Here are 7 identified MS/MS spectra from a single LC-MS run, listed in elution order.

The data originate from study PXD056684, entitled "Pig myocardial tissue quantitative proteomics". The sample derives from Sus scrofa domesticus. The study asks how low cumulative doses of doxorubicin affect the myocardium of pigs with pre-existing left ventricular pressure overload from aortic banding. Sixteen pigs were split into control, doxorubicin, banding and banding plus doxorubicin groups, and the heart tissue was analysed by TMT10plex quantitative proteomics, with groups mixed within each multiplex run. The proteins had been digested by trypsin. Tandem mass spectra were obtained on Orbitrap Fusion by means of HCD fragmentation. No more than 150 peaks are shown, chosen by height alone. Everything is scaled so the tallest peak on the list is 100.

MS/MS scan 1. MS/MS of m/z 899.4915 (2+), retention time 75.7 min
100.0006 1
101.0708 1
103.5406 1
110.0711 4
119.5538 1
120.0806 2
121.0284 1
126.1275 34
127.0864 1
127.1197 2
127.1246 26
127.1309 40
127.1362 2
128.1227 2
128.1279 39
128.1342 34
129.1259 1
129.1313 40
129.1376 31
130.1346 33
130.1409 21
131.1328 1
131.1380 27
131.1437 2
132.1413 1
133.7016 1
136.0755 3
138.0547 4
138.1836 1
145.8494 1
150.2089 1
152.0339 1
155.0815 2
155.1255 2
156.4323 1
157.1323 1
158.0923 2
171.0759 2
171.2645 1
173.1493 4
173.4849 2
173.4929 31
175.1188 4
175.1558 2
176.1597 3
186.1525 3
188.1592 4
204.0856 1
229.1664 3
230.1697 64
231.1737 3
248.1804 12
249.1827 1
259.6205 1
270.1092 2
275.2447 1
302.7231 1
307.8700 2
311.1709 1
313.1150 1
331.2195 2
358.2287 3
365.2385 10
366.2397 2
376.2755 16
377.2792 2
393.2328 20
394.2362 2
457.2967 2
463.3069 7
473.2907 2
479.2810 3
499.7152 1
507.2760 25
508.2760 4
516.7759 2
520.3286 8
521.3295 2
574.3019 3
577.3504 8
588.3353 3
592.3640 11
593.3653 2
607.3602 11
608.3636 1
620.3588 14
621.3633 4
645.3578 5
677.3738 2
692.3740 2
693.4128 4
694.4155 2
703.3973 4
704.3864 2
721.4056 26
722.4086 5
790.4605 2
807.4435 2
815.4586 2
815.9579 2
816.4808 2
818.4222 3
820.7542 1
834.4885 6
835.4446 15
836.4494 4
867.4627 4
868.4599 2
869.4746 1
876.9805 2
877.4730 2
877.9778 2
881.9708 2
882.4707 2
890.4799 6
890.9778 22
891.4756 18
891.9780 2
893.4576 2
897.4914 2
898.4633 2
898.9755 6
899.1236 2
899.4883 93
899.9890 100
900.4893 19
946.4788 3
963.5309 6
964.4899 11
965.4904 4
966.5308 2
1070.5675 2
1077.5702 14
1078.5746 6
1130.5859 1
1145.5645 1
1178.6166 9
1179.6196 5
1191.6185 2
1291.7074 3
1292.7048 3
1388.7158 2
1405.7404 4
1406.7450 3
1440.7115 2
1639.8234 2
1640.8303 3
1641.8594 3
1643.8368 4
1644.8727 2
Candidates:
#1 [+229.1629]-YNLTLENNSGSK[+229.1629]: secure, 99%
Monoisotopic mass: 1796.9674 Da; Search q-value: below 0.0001; Measured neutral mass: 1796.968 Da
Fragment matches: y1 = 376.2755, y2 = 463.3069, y3 = 520.3286, y4 = 607.3602, y6 = 835.4446, y7 = 964.4899, y9 = 1178.6166, y10 = 1291.7074, y11 = 1405.7404, b1 = 393.2328, b2 = 507.2760, b3 = 620.3588, b4 = 721.4056, b5 = 834.4885, b6 = 963.5309, b7 = 1077.5702, b8 = 1191.6185, y6-NH3 = 818.4222, y7-H2O = 946.4788, y11-NH3 = 1388.7158, b4-H2O = 703.3973, b4-NH3 = 704.3864, b5-H2O = 816.4808, a1 = 365.2385, a2 = 479.2810, a3 = 592.3640, a4 = 693.4128, precursor-H2O^2 = 890.4799, precursor-NH3^2 = 890.9778, precursor^2 = 899.4883, immonium Y = 136.0755, tag ion = 230.1697, reporter = 126.1275, reporter = 127.1197, reporter = 127.1246, reporter = 127.1309, reporter = 127.1362, reporter = 128.1227, reporter = 128.1279, reporter = 128.1342, reporter = 129.1259, reporter = 129.1313, reporter = 129.1376, reporter = 130.1346, reporter = 130.1409, reporter = 131.1328, reporter = 131.1380, reporter = 131.1437, reporter 13C = 132.1413, tag ion 13C = 231.1737, a1 13C = 366.2397, y1 13C = 377.2792, b1 13C = 394.2362, b2 13C = 508.2760, y3 13C = 521.3295, a3 13C = 593.3653, y4 13C = 608.3636, b3 13C = 621.3633, a4 13C = 694.4155, b4 13C = 722.4086, y6 13C = 836.4494, precursor-NH3^2 13C = 891.4756, precursor-NH3^2 13C2 = 891.9780, precursor^2 13C = 899.9890, precursor^2 13C2 = 900.4893, y7 13C = 965.4904, b7 13C = 1078.5746, y9 13C = 1179.6196, y10 13C = 1292.7048, y11 13C = 1406.7450

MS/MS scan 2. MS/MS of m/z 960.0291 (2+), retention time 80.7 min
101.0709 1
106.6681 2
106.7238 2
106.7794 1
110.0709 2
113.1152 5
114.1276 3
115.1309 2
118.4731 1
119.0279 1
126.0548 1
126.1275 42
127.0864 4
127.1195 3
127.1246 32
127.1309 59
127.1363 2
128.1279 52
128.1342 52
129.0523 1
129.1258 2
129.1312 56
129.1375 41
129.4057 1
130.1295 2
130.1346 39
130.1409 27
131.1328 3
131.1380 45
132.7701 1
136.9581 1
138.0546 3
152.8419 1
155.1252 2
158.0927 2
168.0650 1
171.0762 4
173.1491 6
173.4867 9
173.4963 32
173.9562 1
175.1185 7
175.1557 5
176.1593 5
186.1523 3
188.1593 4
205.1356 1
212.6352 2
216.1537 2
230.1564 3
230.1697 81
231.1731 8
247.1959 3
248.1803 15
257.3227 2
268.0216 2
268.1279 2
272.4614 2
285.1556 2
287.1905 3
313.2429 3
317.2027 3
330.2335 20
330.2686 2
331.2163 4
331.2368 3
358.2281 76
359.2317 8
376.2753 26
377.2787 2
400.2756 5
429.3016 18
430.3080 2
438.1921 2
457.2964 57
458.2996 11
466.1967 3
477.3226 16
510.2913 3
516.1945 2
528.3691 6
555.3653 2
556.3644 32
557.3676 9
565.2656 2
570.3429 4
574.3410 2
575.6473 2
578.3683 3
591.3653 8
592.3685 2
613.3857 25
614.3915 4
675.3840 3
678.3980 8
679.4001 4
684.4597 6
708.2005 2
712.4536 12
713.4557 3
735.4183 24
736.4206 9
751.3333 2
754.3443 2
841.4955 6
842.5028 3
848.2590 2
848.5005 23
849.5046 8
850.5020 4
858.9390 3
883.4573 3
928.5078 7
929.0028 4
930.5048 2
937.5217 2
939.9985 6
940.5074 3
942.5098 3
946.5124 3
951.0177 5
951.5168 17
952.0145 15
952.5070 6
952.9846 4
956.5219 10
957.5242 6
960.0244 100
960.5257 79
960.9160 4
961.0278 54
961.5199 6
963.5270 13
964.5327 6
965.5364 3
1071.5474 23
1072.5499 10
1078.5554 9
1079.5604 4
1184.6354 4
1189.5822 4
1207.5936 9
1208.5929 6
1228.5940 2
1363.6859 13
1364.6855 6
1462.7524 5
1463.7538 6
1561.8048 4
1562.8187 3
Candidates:
#1 [+229.1629]-QVVGVEDDIGSNTK[+229.1629]: secure, 99%
Monoisotopic mass: 1918.0413 Da; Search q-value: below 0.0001; Measured neutral mass: 1918.044 Da
Fragment matches: y1 = 376.2753, y2 = 477.3226, y3 = 591.3653, y4 = 678.3980, y5 = 735.4183, y6 = 848.5005, y7 = 963.5270, y8 = 1078.5554, y9 = 1207.5936, y11 = 1363.6859, y12 = 1462.7524, b1 = 358.2281, b2 = 457.2964, b3 = 556.3644, b4 = 613.3857, b5 = 712.4536, b6 = 841.4955, b7 = 956.5219, b8 = 1071.5474, b9 = 1184.6354, y3-NH3 = 574.3410, y9-H2O = 1189.5822, a1 = 330.2335, a2 = 429.3016, a3 = 528.3691, a5 = 684.4597, precursor-H2O^2 = 951.0177, precursor-NH3^2 = 951.5168, precursor^2 = 960.0244, immonium Q = 101.0709, tag ion = 230.1697, reporter = 126.1275, reporter = 127.1195, reporter = 127.1246, reporter = 127.1309, reporter = 127.1363, reporter = 128.1279, reporter = 128.1342, reporter = 129.1258, reporter = 129.1312, reporter = 129.1375, reporter = 130.1295, reporter = 130.1346, reporter = 130.1409, reporter = 131.1328, reporter = 131.1380, tag ion 13C = 231.1731, a1 13C = 331.2368, b1 13C = 359.2317, y1 13C = 377.2787, a2 13C = 430.3080, b2 13C = 458.2996, b3 13C = 557.3676, y3 13C = 592.3685, b4 13C = 614.3915, y4 13C = 679.4001, b5 13C = 713.4557, y5 13C = 736.4206, b6 13C = 842.5028, y6 13C = 849.5046, y6 13C2 = 850.5020, precursor-NH3^2 13C = 952.0145, b7 13C = 957.5242, precursor^2 13C = 960.5257, precursor^2 13C2 = 961.0278, y7 13C = 964.5327, y7 13C2 = 965.5364, b8 13C = 1072.5499, y8 13C = 1079.5604, y9 13C = 1208.5929, y11 13C = 1364.6855, y12 13C = 1463.7538

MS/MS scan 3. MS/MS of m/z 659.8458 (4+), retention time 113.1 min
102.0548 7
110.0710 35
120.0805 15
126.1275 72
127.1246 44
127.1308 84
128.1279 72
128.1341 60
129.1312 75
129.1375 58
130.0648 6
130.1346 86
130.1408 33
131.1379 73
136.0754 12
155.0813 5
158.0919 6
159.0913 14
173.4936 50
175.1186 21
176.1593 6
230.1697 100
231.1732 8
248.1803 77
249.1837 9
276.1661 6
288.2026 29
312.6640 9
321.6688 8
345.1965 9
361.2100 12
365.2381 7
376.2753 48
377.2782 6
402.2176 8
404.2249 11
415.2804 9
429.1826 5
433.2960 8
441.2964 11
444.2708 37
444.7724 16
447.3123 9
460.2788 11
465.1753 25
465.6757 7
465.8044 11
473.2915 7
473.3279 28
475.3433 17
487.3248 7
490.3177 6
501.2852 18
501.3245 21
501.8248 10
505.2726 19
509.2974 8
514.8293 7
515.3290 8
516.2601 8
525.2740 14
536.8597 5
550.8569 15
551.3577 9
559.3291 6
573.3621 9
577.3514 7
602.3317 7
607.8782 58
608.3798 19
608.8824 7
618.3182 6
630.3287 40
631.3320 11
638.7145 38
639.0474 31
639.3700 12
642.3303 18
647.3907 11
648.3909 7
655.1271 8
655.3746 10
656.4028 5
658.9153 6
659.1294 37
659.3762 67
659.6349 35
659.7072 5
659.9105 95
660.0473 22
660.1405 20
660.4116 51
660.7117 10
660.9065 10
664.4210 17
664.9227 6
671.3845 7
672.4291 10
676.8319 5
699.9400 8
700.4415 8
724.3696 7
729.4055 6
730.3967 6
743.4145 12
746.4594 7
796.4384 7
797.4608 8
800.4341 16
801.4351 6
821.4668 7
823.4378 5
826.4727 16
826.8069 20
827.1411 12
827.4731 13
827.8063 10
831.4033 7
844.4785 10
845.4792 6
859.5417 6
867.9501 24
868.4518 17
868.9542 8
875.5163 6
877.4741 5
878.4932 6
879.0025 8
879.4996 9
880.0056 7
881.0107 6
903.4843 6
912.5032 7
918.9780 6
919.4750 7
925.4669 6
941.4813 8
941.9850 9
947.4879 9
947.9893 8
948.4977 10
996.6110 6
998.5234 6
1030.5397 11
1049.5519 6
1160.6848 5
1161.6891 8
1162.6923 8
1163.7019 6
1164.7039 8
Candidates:
#1 [+229.1629]-DGVELGPSDK[+229.1629]YDFLHTAGTR: secure, 99%
Monoisotopic mass: 2635.3648 Da; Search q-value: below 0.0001; Measured neutral mass: 2635.354 Da
Fragment matches: y1 = 175.1186, y2 = 276.1661, y4 = 404.2249, y5 = 505.2726, y6 = 642.3303, y6^2 = 321.6688, y14^2 = 918.9780, y15^2 = 947.4879, b1 = 345.1965, b2 = 402.2176, b3 = 501.2852, b4 = 630.3287, b5 = 743.4145, b6 = 800.4341, b12^2 = 867.9501, b13^2 = 941.4813, y1-NH3 = 158.0919, y6-H2O^2 = 312.6640, a3 = 473.2915, a4 = 602.3317, immonium E = 102.0548, immonium H = 110.0710, immonium F = 120.0805, immonium Y = 136.0754, tag ion = 230.1697, reporter = 126.1275, reporter = 127.1246, reporter = 127.1308, reporter = 128.1279, reporter = 128.1341, reporter = 129.1312, reporter = 129.1375, reporter = 130.1346, reporter = 130.1408, reporter = 131.1379, tag ion 13C = 231.1732, b4 13C = 631.3320, b6 13C = 801.4351, b12^2 13C = 868.4518, b12^2 13C2 = 868.9542, y14^2 13C = 919.4750, b13^2 13C = 941.9850, y15^2 13C = 947.9893, y15^2 13C2 = 948.4977

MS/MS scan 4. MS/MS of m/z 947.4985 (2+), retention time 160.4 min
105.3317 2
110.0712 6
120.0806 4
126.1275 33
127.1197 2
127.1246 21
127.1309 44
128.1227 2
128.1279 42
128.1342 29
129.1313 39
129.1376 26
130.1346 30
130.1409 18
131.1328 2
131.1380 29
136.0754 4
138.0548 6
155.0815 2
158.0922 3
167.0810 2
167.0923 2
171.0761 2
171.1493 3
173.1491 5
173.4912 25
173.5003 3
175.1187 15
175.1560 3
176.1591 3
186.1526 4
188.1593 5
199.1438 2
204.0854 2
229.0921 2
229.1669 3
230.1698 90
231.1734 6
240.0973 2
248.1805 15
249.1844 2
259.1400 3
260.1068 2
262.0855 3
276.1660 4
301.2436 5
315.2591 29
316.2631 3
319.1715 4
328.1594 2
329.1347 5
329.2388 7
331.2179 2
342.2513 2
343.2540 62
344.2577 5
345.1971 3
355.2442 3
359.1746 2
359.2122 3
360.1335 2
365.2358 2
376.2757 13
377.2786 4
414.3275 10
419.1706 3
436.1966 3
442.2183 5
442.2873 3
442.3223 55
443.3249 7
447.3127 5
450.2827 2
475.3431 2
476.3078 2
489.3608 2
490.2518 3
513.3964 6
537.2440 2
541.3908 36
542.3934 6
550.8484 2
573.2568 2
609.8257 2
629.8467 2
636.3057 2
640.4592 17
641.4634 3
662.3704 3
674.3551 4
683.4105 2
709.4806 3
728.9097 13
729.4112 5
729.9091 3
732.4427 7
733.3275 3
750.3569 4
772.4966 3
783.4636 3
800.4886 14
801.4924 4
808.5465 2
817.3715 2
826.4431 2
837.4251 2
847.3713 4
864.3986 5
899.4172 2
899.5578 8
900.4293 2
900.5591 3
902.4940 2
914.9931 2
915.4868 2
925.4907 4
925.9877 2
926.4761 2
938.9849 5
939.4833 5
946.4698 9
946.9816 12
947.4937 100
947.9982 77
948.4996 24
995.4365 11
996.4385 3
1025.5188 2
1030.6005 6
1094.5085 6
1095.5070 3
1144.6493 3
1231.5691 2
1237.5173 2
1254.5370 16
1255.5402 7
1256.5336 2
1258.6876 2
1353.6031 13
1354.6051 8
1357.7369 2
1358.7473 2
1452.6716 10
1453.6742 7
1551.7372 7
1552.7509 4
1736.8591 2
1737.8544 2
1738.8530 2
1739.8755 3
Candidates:
#1 [+229.1629]-LVVVC[+57.0215]VMNNVTC[+57.0215]TR: secure, 99%
Monoisotopic mass: 1892.9837 Da; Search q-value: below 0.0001; Measured neutral mass: 1892.982 Da
Fragment matches: y1 = 175.1187, y2 = 276.1660, y3 = 436.1966, y4 = 537.2440, y6 = 750.3569, y7 = 864.3986, y8 = 995.4365, y9 = 1094.5085, y10 = 1254.5370, y11 = 1353.6031, y12 = 1452.6716, y13 = 1551.7372, b1 = 343.2540, b2 = 442.3223, b3 = 541.3908, b4 = 640.4592, b5 = 800.4886, b6 = 899.5578, b7 = 1030.6005, b8 = 1144.6493, b9 = 1258.6876, y1-NH3 = 158.0922, y2-NH3 = 259.1400, y3-NH3 = 419.1706, y6-NH3 = 733.3275, y7-NH3 = 847.3713, y10-NH3 = 1237.5173, a1 = 315.2591, a2 = 414.3275, a3 = 513.3964, a5 = 772.4966, precursor-NH3^2 = 938.9849, precursor^2 = 947.4937, int VV-CO = 171.1493, int VV = 199.1438, int NN = 229.0921, int VC[+57.0215] = 260.1068, int TC[+57.0215] = 262.0855, int NNV = 328.1594, int VVC[+57.0215] = 359.1746, int MNN = 360.1335, tag ion = 230.1698, reporter = 126.1275, reporter = 127.1197, reporter = 127.1246, reporter = 127.1309, reporter = 128.1227, reporter = 128.1279, reporter = 128.1342, reporter = 129.1313, reporter = 129.1376, reporter = 130.1346, reporter = 130.1409, reporter = 131.1328, reporter = 131.1380, tag ion 13C = 231.1734, a1 13C = 316.2631, b1 13C = 344.2577, b2 13C = 443.3249, b3 13C = 542.3934, b4 13C = 641.4634, b5 13C = 801.4924, b6 13C = 900.5591, precursor-NH3^2 13C = 939.4833, precursor^2 13C = 947.9982, precursor^2 13C2 = 948.4996, y8 13C = 996.4385, y9 13C = 1095.5070, y10 13C = 1255.5402, y10 13C2 = 1256.5336, y11 13C = 1354.6051, y12 13C = 1453.6742, y13 13C = 1552.7509

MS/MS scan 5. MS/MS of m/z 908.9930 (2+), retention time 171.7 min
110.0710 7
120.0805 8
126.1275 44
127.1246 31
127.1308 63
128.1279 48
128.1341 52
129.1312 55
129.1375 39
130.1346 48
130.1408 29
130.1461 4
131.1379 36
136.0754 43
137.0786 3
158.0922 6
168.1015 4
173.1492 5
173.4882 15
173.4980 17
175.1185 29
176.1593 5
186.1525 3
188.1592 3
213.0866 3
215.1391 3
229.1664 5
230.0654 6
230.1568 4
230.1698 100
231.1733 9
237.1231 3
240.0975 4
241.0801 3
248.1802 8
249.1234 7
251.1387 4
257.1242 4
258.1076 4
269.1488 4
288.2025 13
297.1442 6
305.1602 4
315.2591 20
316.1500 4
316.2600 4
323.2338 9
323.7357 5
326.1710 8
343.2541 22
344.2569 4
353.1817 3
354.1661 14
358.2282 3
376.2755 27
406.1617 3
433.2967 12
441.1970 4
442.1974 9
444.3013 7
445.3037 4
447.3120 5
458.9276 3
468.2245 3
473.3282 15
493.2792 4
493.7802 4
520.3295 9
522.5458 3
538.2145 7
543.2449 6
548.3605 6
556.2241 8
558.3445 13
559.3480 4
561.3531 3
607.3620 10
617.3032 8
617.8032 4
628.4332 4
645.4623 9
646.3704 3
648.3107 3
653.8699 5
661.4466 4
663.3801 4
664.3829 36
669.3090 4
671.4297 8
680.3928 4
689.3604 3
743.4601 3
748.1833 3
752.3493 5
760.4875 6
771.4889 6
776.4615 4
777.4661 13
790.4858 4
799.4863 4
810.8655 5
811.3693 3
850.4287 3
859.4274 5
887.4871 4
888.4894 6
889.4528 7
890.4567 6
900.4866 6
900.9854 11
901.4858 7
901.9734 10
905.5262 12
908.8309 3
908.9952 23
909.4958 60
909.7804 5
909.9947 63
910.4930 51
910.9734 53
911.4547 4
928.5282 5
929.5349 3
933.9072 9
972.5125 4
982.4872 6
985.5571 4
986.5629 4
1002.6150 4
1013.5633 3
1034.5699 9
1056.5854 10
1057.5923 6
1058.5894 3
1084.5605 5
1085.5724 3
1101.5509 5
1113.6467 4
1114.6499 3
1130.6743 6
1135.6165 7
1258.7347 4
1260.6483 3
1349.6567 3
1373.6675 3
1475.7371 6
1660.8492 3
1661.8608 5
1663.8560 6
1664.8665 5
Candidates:
#1 [+229.1629]-ITNLQEGAIYYFR: secure, 99%
Monoisotopic mass: 1815.9722 Da; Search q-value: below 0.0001; Measured neutral mass: 1815.971 Da
Fragment matches: y1 = 175.1185, y4 = 648.3107, y7 = 889.4528, b1 = 343.2541, b2 = 444.3013, b3 = 558.3445, b4 = 671.4297, b5 = 799.4863, b6 = 928.5282, b7 = 985.5571, b8 = 1056.5854, y1-NH3 = 158.0922, y2-NH3 = 305.1602, y3-NH3 = 468.2245, a1 = 315.2591, a5 = 771.4889, precursor-NH3^2 = 900.4866, precursor^2 = 908.9952, int EGA-H2O = 240.0975, int EGA = 258.1076, immonium F = 120.0805, immonium Y = 136.0754, tag ion = 230.1698, reporter = 126.1275, reporter = 127.1246, reporter = 127.1308, reporter = 128.1279, reporter = 128.1341, reporter = 129.1312, reporter = 129.1375, reporter = 130.1346, reporter = 130.1408, reporter = 130.1461, reporter = 131.1379, immonium Y 13C = 137.0786, tag ion 13C = 231.1733, a1 13C = 316.2600, b1 13C = 344.2569, b2 13C = 445.3037, b3 13C = 559.3480, y7 13C = 890.4567, precursor-NH3^2 13C = 900.9854, precursor-NH3^2 13C2 = 901.4858, b6 13C = 929.5349, b7 13C = 986.5629, b8 13C = 1057.5923, b8 13C2 = 1058.5894

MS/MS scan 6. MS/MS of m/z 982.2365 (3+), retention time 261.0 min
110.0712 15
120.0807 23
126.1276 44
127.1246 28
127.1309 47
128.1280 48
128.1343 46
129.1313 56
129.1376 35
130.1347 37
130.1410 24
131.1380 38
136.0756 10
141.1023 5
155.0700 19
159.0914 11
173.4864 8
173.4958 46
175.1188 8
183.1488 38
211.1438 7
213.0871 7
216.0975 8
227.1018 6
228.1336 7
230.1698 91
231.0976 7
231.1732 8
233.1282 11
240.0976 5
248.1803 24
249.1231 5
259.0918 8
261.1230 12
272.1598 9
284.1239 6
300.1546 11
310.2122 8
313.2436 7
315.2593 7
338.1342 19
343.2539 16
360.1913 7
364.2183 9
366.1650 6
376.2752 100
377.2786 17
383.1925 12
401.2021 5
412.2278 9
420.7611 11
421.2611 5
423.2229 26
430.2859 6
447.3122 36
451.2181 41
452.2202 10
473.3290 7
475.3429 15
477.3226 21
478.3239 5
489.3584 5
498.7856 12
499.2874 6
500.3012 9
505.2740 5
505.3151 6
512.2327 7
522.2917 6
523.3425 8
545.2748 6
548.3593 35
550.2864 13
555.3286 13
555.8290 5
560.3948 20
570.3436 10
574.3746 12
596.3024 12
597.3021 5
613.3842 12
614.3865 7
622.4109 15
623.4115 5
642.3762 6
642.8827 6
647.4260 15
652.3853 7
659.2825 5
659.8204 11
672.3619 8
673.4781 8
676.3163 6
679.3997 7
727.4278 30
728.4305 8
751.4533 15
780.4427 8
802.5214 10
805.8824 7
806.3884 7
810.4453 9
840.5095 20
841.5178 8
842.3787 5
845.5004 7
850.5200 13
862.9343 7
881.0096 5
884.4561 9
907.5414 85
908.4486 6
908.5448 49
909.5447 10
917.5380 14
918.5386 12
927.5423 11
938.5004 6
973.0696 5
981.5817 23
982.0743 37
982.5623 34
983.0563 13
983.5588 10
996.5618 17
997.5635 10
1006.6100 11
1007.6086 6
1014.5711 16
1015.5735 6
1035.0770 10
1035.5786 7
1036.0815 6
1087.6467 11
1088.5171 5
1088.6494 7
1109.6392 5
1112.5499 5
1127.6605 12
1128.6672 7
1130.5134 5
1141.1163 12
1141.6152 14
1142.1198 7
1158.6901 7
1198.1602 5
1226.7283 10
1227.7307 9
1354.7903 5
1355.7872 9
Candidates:
#1 [+229.1629]-GNVINISSLVGAIGQSQAVPYVATK[+229.1629]: secure, 99%
Monoisotopic mass: 2943.6799 Da; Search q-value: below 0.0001; Species: Sus scrofa; Measured neutral mass: 2943.688 Da
Fragment matches: y1 = 376.2752, y2 = 477.3226, y3 = 548.3593, y4 = 647.4260, y6 = 907.5414, y7 = 1006.6100, y20^2 = 1109.6392, b3 = 500.3012, b4 = 613.3842, b5 = 727.4278, b6 = 840.5095, b7 = 927.5423, b8 = 1014.5711, b9 = 1127.6605, b10 = 1226.7283, b12 = 1354.7903, b8-H2O = 996.5618, int VGA = 228.1336, int VAT = 272.1598, int VPY = 360.1913, immonium Y = 136.0756, tag ion = 230.1698, reporter = 126.1276, reporter = 127.1246, reporter = 127.1309, reporter = 128.1280, reporter = 128.1343, reporter = 129.1313, reporter = 129.1376, reporter = 130.1347, reporter = 130.1410, reporter = 131.1380, tag ion 13C = 231.1732, y1 13C = 377.2786, y2 13C = 478.3239, b4 13C = 614.3865, b5 13C = 728.4305, b6 13C = 841.5178, y6 13C = 908.5448, y6 13C2 = 909.5447, b8-H2O 13C = 997.5635, y7 13C = 1007.6086, b8 13C = 1015.5735, b9 13C = 1128.6672, b10 13C = 1227.7307

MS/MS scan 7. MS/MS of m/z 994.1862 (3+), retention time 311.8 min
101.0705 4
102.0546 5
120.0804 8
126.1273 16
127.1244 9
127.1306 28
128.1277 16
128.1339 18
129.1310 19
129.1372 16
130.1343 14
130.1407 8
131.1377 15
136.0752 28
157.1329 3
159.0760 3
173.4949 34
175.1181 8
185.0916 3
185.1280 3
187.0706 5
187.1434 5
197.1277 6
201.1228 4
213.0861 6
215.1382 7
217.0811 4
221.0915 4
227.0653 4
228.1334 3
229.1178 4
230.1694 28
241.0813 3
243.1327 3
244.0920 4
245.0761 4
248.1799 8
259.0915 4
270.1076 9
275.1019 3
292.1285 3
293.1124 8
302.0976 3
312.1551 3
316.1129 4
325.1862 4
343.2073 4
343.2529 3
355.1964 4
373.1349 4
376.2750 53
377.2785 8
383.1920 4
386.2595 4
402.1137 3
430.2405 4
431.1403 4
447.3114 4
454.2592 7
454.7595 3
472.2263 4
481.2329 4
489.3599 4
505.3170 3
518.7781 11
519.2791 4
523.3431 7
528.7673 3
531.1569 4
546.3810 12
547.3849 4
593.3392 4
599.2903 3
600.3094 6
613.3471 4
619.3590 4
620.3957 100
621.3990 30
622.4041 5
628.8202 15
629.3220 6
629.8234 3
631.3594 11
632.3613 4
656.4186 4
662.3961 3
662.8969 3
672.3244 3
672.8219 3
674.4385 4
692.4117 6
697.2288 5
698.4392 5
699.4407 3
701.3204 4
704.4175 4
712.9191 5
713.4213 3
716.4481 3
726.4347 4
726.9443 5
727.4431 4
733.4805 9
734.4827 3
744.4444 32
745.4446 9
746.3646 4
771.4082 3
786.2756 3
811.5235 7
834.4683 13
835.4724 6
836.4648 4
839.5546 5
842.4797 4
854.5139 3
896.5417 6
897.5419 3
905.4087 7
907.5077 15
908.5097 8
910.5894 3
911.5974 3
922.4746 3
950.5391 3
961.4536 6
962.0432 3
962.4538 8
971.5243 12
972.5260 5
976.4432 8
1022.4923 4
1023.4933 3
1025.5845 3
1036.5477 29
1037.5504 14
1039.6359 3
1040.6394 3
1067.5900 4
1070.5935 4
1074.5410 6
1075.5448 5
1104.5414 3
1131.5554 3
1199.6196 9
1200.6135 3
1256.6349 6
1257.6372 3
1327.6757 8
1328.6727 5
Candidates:
#1 [+229.1629]-GVSGTIYEYGALTIDGEEYIPFK[+229.1629]: probable, 90%
Monoisotopic mass: 2979.5523 Da; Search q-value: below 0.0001; Measured neutral mass: 2979.537 Da
Fragment matches: y1 = 376.2750, y2 = 523.3431, y3 = 620.3957, y4 = 733.4805, y5 = 896.5417, y6 = 1025.5845, b2 = 386.2595, b5 = 631.3594, b6 = 744.4444, b7 = 907.5077, b8 = 1036.5477, b9 = 1199.6196, b10 = 1256.6349, b11 = 1327.6757, y4-NH3 = 716.4481, b5-H2O = 613.3471, b6-H2O = 726.4347, int AL-CO = 157.1329, int GT = 159.0760, int AL = 185.1280, int GE = 187.0706, int TI-CO = 187.1434, int TI-H2O = 197.1277, int ID-CO = 201.1228, int TI = 215.1382, int YG = 221.0915, int ID = 229.1178, int EE-H2O = 241.0813, int EE = 259.0915, int YE-H2O = 275.1019, int YGA = 292.1285, int YE = 293.1124, int DGE = 302.0976, int GEE = 316.1129, int DGEE = 431.1403, immonium E = 102.0546, immonium F = 120.0804, immonium Y = 136.0752, tag ion = 230.1694, reporter = 126.1273, reporter = 127.1244, reporter = 127.1306, reporter = 128.1277, reporter = 128.1339, reporter = 129.1310, reporter = 129.1372, reporter = 130.1343, reporter = 130.1407, reporter = 131.1377, y1 13C = 377.2785, y3 13C = 621.3990, y3 13C2 = 622.4041, b5 13C = 632.3613, y4 13C = 734.4827, b6 13C = 745.4446, y5 13C = 897.5419, b7 13C = 908.5097, b8 13C = 1037.5504, b9 13C = 1200.6135, b10 13C = 1257.6372, b11 13C = 1328.6727